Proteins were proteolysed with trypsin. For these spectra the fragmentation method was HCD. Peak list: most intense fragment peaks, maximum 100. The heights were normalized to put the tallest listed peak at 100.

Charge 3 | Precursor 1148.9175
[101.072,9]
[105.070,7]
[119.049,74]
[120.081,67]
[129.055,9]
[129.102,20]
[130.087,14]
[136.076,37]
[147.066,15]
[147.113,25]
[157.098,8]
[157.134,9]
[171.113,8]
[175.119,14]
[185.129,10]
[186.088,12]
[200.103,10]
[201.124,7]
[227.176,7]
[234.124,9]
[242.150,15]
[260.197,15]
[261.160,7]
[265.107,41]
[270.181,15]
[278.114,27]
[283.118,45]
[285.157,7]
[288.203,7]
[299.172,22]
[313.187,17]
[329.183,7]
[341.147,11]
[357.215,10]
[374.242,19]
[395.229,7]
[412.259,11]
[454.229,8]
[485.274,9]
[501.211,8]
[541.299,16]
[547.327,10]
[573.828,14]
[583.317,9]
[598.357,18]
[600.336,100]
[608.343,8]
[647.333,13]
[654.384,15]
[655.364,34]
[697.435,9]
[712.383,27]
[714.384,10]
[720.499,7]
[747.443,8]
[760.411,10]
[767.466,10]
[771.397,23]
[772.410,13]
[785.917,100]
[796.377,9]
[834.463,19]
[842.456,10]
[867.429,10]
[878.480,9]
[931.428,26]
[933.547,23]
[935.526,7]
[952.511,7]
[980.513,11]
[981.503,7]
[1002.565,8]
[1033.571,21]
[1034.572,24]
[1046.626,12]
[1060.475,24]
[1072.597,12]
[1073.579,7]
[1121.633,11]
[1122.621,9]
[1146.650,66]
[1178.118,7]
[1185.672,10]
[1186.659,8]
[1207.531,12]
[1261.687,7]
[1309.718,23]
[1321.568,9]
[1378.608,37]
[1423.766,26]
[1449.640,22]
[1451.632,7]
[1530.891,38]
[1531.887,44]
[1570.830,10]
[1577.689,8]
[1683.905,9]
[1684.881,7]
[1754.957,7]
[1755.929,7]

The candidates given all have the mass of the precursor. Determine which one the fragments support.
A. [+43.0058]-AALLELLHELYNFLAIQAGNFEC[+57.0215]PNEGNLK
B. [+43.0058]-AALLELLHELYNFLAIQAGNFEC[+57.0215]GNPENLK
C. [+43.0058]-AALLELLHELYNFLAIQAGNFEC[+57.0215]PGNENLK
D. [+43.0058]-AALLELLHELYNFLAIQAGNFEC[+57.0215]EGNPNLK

Selected: B, [+43.0058]-AALLELLHELYNFLAIQAGNFEC[+57.0215]GNPENLK. Matching the b and y ions to the spectrum gives 29 for A, 31 for B, 29 for C and 29 for D.

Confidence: almost certain, 99%
Annotated peaks:
- immonium Q, 101.072
- immonium F, 120.081
- y1-H2O, 129.102
- y1-NH3, 130.087
- immonium Y, 136.076
- y1, 147.113
- AL-CO internal, 157.134
- AL internal, 185.129
- b2, 186.088
- QA internal, 200.103
- LL internal, 227.176
- IQ internal, 242.150
- y2, 260.197
- FL internal, 261.160
- YN internal, 278.114
- b3, 299.172
- AIQ internal, 313.187
- NPE internal, 341.147
- y3-NH3, 357.215
- y3, 374.242
- b4, 412.259
- PENL internal, 454.229
- y4-H2O, 485.274
- b5, 541.299
- b10²⁺, 573.828
- y5-NH3, 583.317
- y5, 600.336
- b6, 654.384
- b11²⁺, 655.364
- b12²⁺, 712.383
- y6, 714.384
- b7, 767.466
- y7, 771.397
- b13²⁺, 785.917
- b14²⁺, 842.456
- y8, 931.428
- b9, 1033.571
- b9 isotope, 1034.572
- y9, 1060.475
- b10, 1146.650
- y10, 1207.531
- b11, 1309.718
- y11, 1321.568
- y12, 1378.608
- b12, 1423.766
- y13, 1449.640
- b13, 1570.830
- y14, 1577.689
- b14, 1683.905
- b15, 1754.957